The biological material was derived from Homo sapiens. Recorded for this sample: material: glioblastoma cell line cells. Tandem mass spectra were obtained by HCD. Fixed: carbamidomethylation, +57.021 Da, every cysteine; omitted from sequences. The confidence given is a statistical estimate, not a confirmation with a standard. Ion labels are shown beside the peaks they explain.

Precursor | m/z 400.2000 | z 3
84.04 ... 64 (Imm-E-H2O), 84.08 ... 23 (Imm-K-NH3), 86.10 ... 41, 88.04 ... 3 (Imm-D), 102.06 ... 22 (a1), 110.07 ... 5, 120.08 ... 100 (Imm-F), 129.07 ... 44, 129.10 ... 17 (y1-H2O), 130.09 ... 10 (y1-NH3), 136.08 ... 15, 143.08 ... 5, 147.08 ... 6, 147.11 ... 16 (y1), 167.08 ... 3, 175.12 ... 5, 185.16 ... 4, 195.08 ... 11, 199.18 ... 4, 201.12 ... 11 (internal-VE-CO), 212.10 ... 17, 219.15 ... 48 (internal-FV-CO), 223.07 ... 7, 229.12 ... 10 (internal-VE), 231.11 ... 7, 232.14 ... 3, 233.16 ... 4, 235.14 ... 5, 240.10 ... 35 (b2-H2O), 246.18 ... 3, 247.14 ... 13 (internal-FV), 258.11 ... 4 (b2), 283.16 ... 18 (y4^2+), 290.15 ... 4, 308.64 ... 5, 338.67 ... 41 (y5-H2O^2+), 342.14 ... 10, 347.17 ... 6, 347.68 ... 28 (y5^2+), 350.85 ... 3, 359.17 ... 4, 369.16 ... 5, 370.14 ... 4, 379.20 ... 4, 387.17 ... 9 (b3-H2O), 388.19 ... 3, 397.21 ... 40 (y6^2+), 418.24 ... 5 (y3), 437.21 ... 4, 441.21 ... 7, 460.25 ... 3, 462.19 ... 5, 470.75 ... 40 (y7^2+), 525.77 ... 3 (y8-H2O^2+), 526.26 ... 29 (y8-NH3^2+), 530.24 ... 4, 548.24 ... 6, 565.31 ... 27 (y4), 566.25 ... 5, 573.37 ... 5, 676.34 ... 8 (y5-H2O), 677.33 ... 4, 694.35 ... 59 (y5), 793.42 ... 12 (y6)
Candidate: EQFVEFRDK selected as M+1 0.90
Modifications: none | Elemental formula: C54H80N14O17 | Bond coverage: 6 of 8 | Measured neutral mass: 1197.578 Da (M+1 peak)